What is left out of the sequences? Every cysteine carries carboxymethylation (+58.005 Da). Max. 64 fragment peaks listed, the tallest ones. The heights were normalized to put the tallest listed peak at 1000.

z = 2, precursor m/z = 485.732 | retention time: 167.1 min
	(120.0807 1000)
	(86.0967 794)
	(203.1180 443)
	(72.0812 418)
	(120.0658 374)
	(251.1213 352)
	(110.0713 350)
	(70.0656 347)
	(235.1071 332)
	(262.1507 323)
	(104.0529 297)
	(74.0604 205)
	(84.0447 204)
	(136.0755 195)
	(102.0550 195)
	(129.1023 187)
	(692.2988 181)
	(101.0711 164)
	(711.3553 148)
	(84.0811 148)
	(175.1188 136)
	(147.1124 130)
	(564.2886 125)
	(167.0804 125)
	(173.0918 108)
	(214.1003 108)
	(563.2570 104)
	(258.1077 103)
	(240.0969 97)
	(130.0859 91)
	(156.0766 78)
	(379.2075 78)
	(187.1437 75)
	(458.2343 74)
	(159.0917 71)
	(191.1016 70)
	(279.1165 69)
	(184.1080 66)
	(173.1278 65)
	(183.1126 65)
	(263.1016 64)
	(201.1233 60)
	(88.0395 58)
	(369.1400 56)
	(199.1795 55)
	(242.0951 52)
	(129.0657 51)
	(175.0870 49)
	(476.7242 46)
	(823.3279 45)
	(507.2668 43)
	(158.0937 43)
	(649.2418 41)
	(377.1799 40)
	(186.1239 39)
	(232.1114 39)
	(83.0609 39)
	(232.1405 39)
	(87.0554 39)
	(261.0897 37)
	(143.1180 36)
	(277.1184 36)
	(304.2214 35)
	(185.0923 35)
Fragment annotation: [(175.1188, "y1"), (232.1405, "y2"), (379.2075, "y3"), (507.2668, "y4"), (564.2886, "y5"), (711.3553, "y6"), (158.0937, "y1-NH3"), (242.0951, "b2-H2O"), (101.0711, "a1"), (232.1114, "a2"), (476.7242, "precursor-H2O(2+)"), (84.0447, "imm. Q-NH3"), (104.0529, "imm. M"), (120.0807, "imm. F")]
First choice: QMFGQFGR, probability 99%
Chemical formula: C43H63N13O11S
Theoretical neutral mass: 969.4491 Da
Backbone bonds with an ion: 6 of 7
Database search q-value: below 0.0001
Measured neutral mass: 969.449 Da
Residues whose order the peaks leave open: Q1-M2

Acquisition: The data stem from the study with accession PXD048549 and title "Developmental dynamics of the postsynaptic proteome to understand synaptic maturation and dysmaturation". The study covers Callithrix jacchus and Mus musculus. Recorded for this sample: health: normal; time: adult; extract: postsynaptic density fraction. Peptides were generated by digestion with trypsin. MS instrument: Q Exactive HF-X | fragmentation: HCD.